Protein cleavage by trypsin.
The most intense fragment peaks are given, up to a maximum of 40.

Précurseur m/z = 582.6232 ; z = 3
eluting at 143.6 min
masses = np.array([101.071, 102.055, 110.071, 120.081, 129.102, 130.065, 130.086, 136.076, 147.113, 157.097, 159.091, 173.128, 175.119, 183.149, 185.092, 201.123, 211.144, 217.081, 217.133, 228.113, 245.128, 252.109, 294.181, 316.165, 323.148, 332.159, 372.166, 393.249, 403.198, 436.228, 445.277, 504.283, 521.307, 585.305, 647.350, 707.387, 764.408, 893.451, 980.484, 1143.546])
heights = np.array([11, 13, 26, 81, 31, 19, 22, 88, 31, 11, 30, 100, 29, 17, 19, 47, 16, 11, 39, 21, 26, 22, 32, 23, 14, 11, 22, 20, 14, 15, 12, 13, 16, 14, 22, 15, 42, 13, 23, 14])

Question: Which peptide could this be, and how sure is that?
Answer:
- SLSPFAYSEGWQVFK (almost certain)

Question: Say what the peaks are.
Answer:
- 147.113: y1
- 294.181: y2
- 393.249: y3
- 521.307: y4
- 707.387: y5
- 764.408: y6
- 893.451: y7
- 980.484: y8
- 1143.546: y9
- 201.123: b2
- 129.102: y1-H2O
- 130.086: y1-NH3
- 504.283: y4-NH3
- 585.305: b6-H2O
- 173.128: a2
- 157.097: int(SP-CO)
- 185.092: int(SP)
- 217.081: int(SE)
- 217.133: int(PF-CO)
- 245.128: int(PF)
- 316.165: int(PFA)
- 332.159: int(SPF)
- 372.166: int(GWQ)
- 403.198: int(SPFA)
- 101.071: immonium Q
- 102.055: immonium E
- 120.081: immonium F
- 136.076: immonium Y
- 159.091: immonium W

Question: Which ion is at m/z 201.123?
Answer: Peak at m/z 201.123, assigned b2: the first 2 residues (SL), charge 1+.

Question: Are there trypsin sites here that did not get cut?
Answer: No missed cleavages.